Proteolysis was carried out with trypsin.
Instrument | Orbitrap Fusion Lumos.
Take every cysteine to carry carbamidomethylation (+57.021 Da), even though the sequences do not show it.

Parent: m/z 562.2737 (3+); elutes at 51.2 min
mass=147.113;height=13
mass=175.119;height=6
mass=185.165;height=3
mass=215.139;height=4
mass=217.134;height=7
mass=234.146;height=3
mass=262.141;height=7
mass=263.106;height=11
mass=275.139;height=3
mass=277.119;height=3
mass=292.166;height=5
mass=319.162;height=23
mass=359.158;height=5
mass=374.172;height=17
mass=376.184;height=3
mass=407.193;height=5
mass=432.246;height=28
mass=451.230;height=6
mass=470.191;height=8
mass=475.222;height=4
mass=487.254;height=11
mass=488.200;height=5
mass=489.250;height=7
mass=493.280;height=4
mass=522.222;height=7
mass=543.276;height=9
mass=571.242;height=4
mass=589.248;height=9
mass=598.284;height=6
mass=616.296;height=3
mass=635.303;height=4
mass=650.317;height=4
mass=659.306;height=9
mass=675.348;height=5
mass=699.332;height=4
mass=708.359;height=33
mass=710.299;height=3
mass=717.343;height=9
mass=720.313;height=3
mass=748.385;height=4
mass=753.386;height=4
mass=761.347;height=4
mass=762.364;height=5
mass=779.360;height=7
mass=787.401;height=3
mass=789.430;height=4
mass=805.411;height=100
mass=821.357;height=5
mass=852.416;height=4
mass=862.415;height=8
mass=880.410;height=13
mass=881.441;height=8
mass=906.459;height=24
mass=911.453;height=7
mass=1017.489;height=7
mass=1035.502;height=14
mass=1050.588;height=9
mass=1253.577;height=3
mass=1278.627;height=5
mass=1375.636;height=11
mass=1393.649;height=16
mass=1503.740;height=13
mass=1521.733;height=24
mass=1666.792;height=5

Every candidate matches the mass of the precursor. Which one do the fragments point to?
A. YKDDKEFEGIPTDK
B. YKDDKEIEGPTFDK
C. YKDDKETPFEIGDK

Choose C, YKDDKETPFEIGDK.

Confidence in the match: 99%
Assigned peaks:
* 147.113 = y1
* 262.141 = y2
* 319.162 = y3
* 432.246 = y4
* 708.359 = y6
* 805.411 = y7
* 906.459 = y8
* 1035.502 = y9
* 1278.627 = y11
* 1393.649 = y12
* 1521.733 = y13
* 292.166 = b2
* 407.193 = b3
* 522.222 = b4
* 650.317 = b5
* 779.360 = b6
* 880.410 = b7
* 1253.577 = b10
* 543.276 = y5-H2O
* 787.401 = y7-H2O
* 1017.489 = y9-H2O
* 1375.636 = y12-H2O
* 1503.740 = y13-H2O
* 275.139 = b2-NH3
* 761.347 = b6-H2O
* 852.416 = a7
* 277.119 = int(FE)
* 359.158 = int(KDD)
* 374.172 = int(PFE)
* 475.222 = int(ETPF)
* 487.254 = int(KDDK)
* 488.200 = int(DDKE)
* 659.306 = int(PFEIGD)